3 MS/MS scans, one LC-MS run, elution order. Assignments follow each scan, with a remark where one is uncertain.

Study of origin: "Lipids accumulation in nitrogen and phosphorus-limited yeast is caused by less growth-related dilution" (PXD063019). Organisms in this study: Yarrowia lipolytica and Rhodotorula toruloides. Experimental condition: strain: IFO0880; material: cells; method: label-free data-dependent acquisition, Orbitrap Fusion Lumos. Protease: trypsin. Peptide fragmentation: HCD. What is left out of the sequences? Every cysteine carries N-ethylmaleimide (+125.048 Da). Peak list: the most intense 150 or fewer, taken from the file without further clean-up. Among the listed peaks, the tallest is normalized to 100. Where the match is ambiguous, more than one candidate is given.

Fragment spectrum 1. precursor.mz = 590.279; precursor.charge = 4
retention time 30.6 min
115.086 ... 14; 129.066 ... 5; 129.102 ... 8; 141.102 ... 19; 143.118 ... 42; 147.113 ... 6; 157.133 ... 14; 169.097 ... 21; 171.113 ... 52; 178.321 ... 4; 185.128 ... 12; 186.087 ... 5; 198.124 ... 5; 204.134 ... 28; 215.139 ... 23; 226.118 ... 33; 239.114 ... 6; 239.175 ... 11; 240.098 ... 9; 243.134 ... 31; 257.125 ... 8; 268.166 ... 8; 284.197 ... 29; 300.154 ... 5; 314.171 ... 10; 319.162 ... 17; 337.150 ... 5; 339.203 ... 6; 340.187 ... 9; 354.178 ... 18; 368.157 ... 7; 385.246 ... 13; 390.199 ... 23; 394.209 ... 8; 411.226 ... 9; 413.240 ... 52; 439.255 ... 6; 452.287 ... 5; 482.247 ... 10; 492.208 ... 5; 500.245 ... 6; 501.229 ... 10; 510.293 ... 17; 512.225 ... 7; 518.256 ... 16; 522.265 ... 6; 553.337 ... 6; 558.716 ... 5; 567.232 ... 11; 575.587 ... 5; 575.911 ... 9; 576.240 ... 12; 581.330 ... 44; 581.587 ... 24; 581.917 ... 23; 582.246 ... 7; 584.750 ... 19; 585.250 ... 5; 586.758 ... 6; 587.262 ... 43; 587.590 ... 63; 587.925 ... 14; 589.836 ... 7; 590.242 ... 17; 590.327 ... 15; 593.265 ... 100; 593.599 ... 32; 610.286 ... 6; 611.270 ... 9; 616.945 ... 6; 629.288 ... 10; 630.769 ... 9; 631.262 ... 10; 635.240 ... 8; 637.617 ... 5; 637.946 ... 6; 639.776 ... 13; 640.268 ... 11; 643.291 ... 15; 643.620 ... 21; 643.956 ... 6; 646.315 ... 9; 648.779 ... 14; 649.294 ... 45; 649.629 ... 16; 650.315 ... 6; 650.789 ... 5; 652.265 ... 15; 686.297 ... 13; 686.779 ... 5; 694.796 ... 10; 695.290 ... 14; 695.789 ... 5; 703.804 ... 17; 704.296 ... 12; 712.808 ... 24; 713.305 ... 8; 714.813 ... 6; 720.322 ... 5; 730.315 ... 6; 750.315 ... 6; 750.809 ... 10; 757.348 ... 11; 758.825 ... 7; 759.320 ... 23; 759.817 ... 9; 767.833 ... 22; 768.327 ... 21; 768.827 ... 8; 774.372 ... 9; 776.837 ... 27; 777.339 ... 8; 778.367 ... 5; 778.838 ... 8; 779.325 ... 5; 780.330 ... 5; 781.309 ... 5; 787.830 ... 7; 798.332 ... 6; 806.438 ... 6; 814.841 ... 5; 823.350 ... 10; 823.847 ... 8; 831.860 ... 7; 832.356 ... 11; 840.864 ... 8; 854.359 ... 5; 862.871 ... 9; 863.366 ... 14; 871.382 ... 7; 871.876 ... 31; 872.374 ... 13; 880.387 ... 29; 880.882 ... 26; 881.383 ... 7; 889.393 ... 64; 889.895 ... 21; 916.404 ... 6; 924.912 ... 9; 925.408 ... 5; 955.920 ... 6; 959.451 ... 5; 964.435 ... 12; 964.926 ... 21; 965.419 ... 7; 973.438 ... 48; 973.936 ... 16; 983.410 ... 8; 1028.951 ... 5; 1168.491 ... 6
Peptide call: none found

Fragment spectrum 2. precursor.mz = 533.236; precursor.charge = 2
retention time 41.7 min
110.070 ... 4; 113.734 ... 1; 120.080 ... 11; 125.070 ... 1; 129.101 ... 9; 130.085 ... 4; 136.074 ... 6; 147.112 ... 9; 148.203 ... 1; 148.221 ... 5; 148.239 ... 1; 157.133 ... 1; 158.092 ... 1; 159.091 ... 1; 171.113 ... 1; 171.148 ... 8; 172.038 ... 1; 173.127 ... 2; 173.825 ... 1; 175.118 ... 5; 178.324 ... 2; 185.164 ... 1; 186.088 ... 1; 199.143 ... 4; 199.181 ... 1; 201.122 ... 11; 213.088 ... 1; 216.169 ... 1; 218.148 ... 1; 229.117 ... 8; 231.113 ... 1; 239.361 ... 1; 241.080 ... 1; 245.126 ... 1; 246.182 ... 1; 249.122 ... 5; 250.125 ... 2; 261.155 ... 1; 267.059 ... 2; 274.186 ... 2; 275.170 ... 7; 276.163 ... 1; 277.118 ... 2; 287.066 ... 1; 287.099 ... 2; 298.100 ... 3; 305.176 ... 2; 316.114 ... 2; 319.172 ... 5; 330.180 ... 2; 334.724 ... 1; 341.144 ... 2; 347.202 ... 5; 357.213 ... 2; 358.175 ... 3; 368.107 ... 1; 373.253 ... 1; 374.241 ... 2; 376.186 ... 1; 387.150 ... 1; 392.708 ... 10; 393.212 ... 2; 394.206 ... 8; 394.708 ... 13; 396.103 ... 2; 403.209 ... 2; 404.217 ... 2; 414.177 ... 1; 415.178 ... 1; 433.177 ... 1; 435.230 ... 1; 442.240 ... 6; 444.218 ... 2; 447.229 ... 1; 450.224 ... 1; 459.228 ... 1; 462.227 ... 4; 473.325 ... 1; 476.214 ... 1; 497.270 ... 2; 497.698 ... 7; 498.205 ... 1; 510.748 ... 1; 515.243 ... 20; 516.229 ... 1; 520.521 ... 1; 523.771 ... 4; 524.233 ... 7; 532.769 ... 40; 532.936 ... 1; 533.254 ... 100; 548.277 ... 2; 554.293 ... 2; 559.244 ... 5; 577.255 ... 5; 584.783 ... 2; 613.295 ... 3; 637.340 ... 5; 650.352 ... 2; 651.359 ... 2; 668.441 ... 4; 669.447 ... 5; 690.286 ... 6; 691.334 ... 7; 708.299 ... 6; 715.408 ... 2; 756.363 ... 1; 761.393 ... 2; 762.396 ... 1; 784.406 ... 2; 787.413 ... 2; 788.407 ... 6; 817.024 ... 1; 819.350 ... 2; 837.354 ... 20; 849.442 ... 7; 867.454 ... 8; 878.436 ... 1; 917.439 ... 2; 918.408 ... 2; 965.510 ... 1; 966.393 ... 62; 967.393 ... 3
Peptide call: VEFMD(-18.01)DATR (favoured) or VEFMDD(-18.01)ATR (outside chance)
Localization is not certain.
What each peak is (best match): 966.393: y8 | 837.354: y7 | 201.122: a2 | 120.080: Imm-F | 229.117: b2 | 524.233: prec-H2O++ | 690.286: y6 | 347.202: y3 | 175.118: y1 | 559.244: y5 | 462.227: y4 | 358.175: b3-H2O | 967.393: y8 13C | 330.180: y3-NH3 | 819.350: y7-H2O | 444.218: y4-H2O | 276.163: y2 | 376.186: b3 | 158.092: y1-NH3

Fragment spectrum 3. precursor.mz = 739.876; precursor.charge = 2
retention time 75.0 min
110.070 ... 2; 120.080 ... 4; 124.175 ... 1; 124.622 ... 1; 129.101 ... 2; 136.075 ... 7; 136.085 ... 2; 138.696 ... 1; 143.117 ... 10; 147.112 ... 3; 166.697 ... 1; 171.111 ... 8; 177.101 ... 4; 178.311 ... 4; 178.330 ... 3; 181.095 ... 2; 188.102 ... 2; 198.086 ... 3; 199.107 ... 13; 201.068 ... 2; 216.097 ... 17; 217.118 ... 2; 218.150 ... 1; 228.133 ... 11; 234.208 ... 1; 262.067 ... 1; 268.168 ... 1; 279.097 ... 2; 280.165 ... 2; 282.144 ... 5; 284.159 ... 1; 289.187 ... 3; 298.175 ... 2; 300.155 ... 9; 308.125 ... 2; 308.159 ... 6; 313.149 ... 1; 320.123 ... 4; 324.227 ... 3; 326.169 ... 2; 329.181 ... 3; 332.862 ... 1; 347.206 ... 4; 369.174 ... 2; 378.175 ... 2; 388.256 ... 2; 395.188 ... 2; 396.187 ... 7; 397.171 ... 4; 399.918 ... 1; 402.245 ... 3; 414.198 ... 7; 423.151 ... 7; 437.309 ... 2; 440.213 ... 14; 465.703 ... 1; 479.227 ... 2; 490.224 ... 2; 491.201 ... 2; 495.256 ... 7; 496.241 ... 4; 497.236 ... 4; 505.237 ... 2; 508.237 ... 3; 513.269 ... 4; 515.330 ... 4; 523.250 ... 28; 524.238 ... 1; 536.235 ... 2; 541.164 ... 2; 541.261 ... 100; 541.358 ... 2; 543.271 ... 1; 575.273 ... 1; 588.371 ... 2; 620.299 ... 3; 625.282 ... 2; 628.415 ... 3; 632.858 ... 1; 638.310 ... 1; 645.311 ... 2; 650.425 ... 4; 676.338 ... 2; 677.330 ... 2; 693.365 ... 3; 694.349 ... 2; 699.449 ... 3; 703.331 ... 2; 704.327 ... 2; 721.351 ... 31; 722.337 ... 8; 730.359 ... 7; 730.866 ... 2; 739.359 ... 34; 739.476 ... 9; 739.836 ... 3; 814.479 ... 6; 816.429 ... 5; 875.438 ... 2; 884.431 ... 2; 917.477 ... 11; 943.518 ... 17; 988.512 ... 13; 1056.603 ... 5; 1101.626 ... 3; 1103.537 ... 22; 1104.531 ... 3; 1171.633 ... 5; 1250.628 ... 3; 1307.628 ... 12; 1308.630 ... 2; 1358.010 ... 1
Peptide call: SGYDIEDALILNR (probable)
What each peak is: 943.518: y8 | 136.075: Imm-Y | 423.151: b4 | 814.479: y7 | 1056.603: y9 | 1171.633: y10 | 515.330: y4 | 402.245: y3 | 699.449: y6 | 508.237: a5 | 628.415: y5 | 536.235: b5 | 308.125: b3
Probable co-eluting peptide: GIGFDATCSLVAAK/2 at m/z 739.37, with 147.112: y1 | 171.111: b2 | 218.150: y2 | 228.133: b3 | 289.187: y3 | 388.256: y4 | 588.371: y6 | 816.429: y7 | 917.477: y8 | 988.512: y9 | 1103.537: y10 | 1307.628: y12